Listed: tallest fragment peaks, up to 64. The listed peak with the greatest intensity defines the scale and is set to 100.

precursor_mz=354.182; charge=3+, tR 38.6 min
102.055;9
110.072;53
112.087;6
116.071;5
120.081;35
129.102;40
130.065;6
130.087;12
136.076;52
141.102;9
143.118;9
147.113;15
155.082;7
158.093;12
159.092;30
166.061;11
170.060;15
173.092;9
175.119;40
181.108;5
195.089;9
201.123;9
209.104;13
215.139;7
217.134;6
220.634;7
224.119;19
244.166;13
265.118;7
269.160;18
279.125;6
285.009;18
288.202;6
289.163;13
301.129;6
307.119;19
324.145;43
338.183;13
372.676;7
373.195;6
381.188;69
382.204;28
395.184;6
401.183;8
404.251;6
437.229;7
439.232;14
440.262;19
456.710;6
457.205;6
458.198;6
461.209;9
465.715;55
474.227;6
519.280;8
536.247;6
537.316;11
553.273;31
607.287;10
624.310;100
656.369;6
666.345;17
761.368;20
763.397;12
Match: IWHANTYR
Confidence: almost certain
Close rivals: nothing close
Calculated mass: 1059.5250 Da
Intensity explained: 55%
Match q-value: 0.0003
Protein match: Beta'-coat protein (DPMN_161735, A0A9D4IRD0)
Precursor neutral mass: 1059.524 Da
Matched peaks: 175.119 -> y1; 338.183 -> y2; 439.232 -> y3; 553.273 -> y4; 624.310 -> y5; 761.368 -> y6; 381.188 -> y6^2+; 474.227 -> y7^2+; 437.229 -> b3; 158.093 -> y1-NH3; 536.247 -> y4-NH3; 607.287 -> y5-NH3; 372.676 -> y6-NH3^2+; 465.715 -> y7-NH3^2+; 181.108 -> HA-CO internal; 209.104 -> HA internal; 265.118 -> TY internal; 324.145 -> WH internal; 395.184 -> WHA internal; 110.072 -> Imm-H; 112.087 -> Imm-R-NH3; 136.076 -> Imm-Y; 159.092 -> Imm-W
Probably co-isolated: VEAPFDKEK, 3+, precursor 354.85. Ions: 147.113 -> y1; 404.251 -> y3; 519.280 -> y4; 666.345 -> y5; 763.397 -> y6

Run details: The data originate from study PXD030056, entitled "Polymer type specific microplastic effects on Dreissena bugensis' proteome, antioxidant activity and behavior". Sample species: Dreissena rostriformis bugensis. Experimental condition: material: digestive gland. The protease here was trypsin. Instrument: Q Exactive HF-X.